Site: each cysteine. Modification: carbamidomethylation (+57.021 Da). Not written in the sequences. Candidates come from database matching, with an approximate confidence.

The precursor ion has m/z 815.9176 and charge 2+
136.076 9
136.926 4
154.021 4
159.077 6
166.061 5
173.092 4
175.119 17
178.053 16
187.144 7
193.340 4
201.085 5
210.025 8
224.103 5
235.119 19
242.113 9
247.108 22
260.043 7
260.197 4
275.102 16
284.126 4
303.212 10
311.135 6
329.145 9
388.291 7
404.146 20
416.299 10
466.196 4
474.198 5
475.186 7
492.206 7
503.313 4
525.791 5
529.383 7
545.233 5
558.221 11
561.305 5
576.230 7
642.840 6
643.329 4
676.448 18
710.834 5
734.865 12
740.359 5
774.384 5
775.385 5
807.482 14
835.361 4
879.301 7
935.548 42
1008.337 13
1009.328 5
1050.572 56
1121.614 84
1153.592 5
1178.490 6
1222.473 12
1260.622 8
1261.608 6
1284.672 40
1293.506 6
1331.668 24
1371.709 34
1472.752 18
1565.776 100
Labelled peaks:
y1	175.119
y2	303.212
y3	416.299
y4	529.383
y5	676.448
y6	807.482
y7	935.548
y8	1050.572
y8^2	525.791
y9	1121.614
y9^2	561.305
y10	1284.672
y10^2	642.840
y11	1371.709
y12	1472.752
b2	159.077
b3-H2O	242.113
b4-H2O	329.145
b5-H2O	492.206
immonium Y	136.076
Candidates, best first:
  GTTSYADQMFLLKR (0.99)
Modifications: none
Formula: C72H115N19O22S
Share of listed intensity explained: 48%
Cleavages seen: 12 of 13
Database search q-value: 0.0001
Protein: Short transient receptor potential channel 4-associated protein (Trpc4ap, Q9JLV2)
Residues: 545-558
Taxon: Mus musculus
Precursor neutral mass: 1629.821 Da

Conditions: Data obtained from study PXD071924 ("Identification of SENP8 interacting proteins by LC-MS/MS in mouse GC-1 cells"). Origin (species): Mus musculus. The sample: strain: GC-1 spermatogonial cell line; material: cell lysate; extract: anti-Flag immunoprecipitation, in-gel digest. Enzyme used for proteolysis: trypsin. Instrument used: Orbitrap Fusion Lumos. The software merged each recognised isotope cluster into one peak at charge 1.